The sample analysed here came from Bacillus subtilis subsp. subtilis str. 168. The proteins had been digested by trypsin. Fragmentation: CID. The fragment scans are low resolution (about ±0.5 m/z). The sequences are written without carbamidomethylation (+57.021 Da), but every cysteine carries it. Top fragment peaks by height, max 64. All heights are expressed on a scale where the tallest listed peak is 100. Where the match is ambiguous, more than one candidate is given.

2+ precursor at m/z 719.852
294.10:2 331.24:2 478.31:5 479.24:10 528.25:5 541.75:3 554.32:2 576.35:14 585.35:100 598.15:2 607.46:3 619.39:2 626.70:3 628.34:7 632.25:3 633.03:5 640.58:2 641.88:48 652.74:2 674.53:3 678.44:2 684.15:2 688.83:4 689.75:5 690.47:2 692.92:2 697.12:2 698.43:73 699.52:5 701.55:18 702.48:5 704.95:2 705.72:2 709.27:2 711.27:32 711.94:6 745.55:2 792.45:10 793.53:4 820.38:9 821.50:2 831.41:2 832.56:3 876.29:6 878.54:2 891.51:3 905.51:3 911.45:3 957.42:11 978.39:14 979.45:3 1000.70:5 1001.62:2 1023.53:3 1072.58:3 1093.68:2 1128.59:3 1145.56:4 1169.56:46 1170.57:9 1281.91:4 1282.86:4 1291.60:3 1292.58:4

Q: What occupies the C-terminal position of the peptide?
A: K, lysine.

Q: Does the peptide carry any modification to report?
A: Yes, it carries carbamylation on the N-terminus.

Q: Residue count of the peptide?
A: It has 11 residues.

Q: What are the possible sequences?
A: [Carbamyl]-ILPDHYEAYFK
Conf.: 85%

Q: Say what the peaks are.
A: 294.10 [y2], 479.24 [y7 2+], 528.25 [y4], 576.35 [y9-H2O 2+], 585.35 [y9 2+], 619.39 [b5], 641.88 [y10 2+], 711.27 [p-H2O 2+], 820.38 [y6], 821.50 [y6 isotope], 911.45 [b7], 957.42 [y7], 1072.58 [y8], 1145.56 [b9], 1169.56 [y9], 1170.57 [y9 isotope], 1292.58 [b10]

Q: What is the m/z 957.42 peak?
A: You are looking at y7 at m/z 957.42, which corresponds to the last 7 residues (HYEAYFK), charge 1+.

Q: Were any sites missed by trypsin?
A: It has none.

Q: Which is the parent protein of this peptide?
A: Alkaline phosphatase synthesis transcriptional regulatory protein PhoP (phoP, P13792), residues 146 to 156.

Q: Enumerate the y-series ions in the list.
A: y2, y4, y6, y7, y8, y9 and y10.